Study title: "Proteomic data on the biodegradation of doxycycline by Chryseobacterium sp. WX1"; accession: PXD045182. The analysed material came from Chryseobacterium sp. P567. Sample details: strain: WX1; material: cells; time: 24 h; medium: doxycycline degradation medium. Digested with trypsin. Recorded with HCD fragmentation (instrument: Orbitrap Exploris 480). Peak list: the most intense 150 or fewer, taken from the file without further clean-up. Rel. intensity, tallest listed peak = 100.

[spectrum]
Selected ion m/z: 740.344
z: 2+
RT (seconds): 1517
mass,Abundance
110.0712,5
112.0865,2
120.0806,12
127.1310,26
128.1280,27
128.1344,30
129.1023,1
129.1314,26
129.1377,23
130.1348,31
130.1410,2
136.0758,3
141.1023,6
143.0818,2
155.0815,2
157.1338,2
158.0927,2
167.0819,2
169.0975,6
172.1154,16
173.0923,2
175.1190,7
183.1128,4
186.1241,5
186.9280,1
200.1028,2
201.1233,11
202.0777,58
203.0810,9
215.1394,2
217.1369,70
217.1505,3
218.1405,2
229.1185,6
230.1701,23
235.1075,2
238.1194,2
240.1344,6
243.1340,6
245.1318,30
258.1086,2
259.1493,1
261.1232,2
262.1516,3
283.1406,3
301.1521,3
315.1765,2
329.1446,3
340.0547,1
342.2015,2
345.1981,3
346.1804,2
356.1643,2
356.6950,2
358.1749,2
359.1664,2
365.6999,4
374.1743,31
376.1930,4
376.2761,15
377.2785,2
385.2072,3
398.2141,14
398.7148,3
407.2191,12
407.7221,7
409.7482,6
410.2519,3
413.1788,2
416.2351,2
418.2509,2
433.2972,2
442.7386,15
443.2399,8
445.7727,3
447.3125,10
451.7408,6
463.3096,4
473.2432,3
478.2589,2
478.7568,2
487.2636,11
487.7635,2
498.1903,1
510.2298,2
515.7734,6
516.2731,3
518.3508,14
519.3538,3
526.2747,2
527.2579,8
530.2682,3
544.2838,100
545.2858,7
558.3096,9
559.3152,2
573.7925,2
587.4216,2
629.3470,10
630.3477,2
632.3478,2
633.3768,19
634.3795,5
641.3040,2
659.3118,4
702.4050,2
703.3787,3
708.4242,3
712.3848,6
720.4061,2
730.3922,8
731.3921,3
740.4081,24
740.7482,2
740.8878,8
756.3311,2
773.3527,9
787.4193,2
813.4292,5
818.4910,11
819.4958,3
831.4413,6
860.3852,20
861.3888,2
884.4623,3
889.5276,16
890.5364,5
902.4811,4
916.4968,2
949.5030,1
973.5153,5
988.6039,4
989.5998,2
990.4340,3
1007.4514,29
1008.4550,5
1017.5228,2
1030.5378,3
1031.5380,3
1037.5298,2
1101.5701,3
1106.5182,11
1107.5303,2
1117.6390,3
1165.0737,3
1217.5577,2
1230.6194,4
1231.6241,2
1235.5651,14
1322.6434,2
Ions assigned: immonium R-NH3 = 112.0865 | immonium F = 120.0806 | reporter ion = 127.1310 | reporter ion = 128.1280 | reporter ion = 128.1344 | reporter ion = 129.1314 | reporter ion = 129.1377 | reporter ion = 130.1348 | reporter ion = 130.1410 | int(PA-CO) = 141.1023 | y(1)-NH3 = 158.0927 | int(PA) = 169.0975 | y(1) = 175.1190 | int(EV-CO) = 201.1233 | int(IE-CO) = 215.1394 | a(2) = 217.1369 | a(2) isotope = 218.1405 | int(EV) = 229.1185 | int(FS) = 235.1075 | int(IE) = 243.1340 | b(2) = 245.1318 | y(2) = 262.1516 | int(PAN) = 283.1406 | int(IEV) = 342.2015 | a(3) = 346.1804 | b(3)-H2O = 356.1643 | y(3)-NH3 = 359.1664 | b(3) = 374.1743 | y(3) = 376.1930 | b(4) = 473.2432 | y(5)-H2O = 526.2747 | y(5)-NH3 = 527.2579 | y(5) = 544.2838 | y(5) isotope = 545.2858 | y(6)-H2O = 641.3040 | y(6) = 659.3118 | y(7)-NH3 = 756.3311 | y(7) = 773.3527 | y(8) = 860.3852 | y(8) isotope = 861.3888 | y(9)-NH3 = 990.4340 | y(9) = 1007.4514 | y(9) isotope = 1008.4550 | y(10) = 1106.5182 | y(10) isotope = 1107.5303 | y(11)-H2O = 1217.5577 | y(11) = 1235.5651
Candidate sequences:
  MIEVFSNDPANSR (90%)
Calculated monoisotopic mass: 1478.6824 Da; Cleavages seen: 10 of 12; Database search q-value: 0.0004; Neutral mass: 1478.673 Da